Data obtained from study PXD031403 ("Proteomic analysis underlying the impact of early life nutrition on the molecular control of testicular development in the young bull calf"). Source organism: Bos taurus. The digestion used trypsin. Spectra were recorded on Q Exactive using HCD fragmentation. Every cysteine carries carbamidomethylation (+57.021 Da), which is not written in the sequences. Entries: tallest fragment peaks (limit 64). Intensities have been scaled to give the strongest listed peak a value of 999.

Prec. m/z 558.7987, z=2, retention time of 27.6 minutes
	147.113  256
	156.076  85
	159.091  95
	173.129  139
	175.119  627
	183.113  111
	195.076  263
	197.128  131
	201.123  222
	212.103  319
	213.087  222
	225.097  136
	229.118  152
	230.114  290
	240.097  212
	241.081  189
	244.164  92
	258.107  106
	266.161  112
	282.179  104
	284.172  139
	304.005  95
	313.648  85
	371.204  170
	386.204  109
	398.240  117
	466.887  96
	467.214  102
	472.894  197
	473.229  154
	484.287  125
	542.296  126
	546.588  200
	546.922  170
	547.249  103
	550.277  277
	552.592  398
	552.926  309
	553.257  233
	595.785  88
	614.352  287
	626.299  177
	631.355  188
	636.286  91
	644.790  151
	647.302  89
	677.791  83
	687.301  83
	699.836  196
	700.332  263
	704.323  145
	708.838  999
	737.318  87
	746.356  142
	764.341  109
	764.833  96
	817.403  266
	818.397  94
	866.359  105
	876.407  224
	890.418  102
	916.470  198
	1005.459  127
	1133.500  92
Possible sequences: {"VTVLEQNGEK": "90%"}
Modified residues: none
Formula: C47H81N13O18
Calculated monoisotopic mass: 1115.5823 Da
Share of listed intensity explained: 12%
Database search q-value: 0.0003
From protein: Charged multivesicular body protein 7 (CHMP7, A6H704)
Protein's organism: Bos taurus
Residues the ladder does not order: V1-T2, E5-E9
Fragment assignments:
	147.113  256 y1
	156.076  85 unassigned
	159.091  95 unassigned
	173.129  139 a2
	175.119  627 unassigned
	183.113  111 b2-H2O
	195.076  263 unassigned
	197.128  131 unassigned
	201.123  222 b2
	212.103  319 unassigned
	213.087  222 unassigned
	225.097  136 unassigned
	229.118  152 unassigned
	230.114  290 unassigned
	240.097  212 unassigned
	241.081  189 unassigned
	244.164  92 unassigned
	258.107  106 unassigned
	266.161  112 unassigned
	282.179  104 b3-H2O
	284.172  139 unassigned
	304.005  95 unassigned
	313.648  85 unassigned
	371.204  170 unassigned
	386.204  109 unassigned
	398.240  117 unassigned
	466.887  96 unassigned
	467.214  102 unassigned
	472.894  197 unassigned
	473.229  154 unassigned
	484.287  125 unassigned
	542.296  126 unassigned
	546.588  200 unassigned
	546.922  170 unassigned
	547.249  103 unassigned
	550.277  277 unassigned
	552.592  398 unassigned
	552.926  309 unassigned
	553.257  233 unassigned
	595.785  88 unassigned
	614.352  287 unassigned
	626.299  177 unassigned
	631.355  188 unassigned
	636.286  91 unassigned
	644.790  151 unassigned
	647.302  89 unassigned
	677.791  83 unassigned
	687.301  83 unassigned
	699.836  196 unassigned
	700.332  263 unassigned
	704.323  145 y6
	708.838  999 unassigned
	737.318  87 unassigned
	746.356  142 unassigned
	764.341  109 unassigned
	764.833  96 unassigned
	817.403  266 y7
	818.397  94 unassigned
	866.359  105 unassigned
	876.407  224 unassigned
	890.418  102 unassigned
	916.470  198 y8
	1005.459  127 unassigned
	1133.500  92 unassigned